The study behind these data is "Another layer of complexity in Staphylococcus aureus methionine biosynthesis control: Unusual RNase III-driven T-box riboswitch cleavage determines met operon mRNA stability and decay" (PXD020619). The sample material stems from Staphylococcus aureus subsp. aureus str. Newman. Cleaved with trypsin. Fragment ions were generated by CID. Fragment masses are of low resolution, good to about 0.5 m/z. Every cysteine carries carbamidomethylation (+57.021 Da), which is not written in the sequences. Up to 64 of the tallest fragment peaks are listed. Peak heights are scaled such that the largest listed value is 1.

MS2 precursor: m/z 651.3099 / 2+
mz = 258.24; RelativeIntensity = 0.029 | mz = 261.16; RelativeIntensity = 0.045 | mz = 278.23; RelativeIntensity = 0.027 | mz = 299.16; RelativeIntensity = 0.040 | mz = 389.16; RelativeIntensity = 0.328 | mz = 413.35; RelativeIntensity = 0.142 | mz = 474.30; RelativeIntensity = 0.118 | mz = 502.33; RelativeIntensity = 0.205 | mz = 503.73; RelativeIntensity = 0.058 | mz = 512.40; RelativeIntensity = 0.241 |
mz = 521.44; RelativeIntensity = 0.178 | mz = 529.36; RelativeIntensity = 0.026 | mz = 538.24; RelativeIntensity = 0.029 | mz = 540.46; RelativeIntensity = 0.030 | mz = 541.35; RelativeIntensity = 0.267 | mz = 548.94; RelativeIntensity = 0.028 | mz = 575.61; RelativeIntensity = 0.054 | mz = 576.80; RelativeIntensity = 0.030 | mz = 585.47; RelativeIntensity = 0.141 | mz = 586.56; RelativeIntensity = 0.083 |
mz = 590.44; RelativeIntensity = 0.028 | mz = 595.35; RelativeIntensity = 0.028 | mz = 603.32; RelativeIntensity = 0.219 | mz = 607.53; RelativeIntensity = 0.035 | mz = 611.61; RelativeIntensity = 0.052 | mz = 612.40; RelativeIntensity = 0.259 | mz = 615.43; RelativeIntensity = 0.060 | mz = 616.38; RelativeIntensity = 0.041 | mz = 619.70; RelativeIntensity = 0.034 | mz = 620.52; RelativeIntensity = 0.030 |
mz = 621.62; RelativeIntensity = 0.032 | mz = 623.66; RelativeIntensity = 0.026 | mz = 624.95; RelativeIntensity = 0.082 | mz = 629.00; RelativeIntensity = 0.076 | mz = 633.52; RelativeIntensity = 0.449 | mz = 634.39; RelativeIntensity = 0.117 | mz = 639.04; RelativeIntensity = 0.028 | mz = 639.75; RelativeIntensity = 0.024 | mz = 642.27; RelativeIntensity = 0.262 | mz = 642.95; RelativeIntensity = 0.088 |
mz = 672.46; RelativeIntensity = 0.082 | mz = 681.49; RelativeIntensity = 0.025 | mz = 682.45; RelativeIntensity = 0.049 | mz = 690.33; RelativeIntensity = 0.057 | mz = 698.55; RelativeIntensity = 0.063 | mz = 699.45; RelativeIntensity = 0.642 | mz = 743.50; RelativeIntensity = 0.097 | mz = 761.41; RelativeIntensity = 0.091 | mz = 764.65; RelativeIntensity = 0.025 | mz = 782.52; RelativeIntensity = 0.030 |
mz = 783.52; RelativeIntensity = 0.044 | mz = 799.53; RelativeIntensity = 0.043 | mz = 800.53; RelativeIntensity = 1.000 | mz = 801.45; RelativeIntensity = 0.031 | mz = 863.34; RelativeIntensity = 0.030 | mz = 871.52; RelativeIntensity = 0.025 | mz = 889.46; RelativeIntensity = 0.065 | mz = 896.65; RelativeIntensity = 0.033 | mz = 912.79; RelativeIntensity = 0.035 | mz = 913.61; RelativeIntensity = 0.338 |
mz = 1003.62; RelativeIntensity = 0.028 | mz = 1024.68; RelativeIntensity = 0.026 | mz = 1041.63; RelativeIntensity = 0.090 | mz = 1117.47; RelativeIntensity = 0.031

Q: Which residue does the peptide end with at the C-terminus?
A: The residue is arginine (R).

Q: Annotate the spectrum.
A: 299.16 [y2], 413.35 [y3], 541.35 [y4], 612.40 [y5], 699.45 [y6], 800.53 [y7], 913.61 [y8], 1041.63 [y9], 521.44 [y9(2+)], 261.16 [b2], 389.16 [b3], 502.33 [b4], 603.32 [b5], 690.33 [b6], 761.41 [b7], 889.46 [b8], 1003.62 [b9], 1117.47 [b10], 595.35 [y5-NH3], 681.49 [y6-H2O], 682.45 [y6-NH3], 782.52 [y7-H2O], 783.52 [y7-NH3], 1024.68 [y9-NH3], 512.40 [y9-H2O(2+)], 672.46 [b6-H2O], 743.50 [b7-H2O], 871.52 [b8-H2O], 474.30 [a4], 642.27 [prec-H2O(2+)], 801.45 [y7 13C]

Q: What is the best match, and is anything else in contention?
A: MEQITSAQNNR(+10)
Chance of being right: 99%

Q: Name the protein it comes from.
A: SpoU rRNA Methylase family protein (NWMN_1048, A0A0H3KFV4), residues 1 to 11.

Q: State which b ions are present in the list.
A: b2, b3, b4, b5, b6, b7, b8, b9 and b10.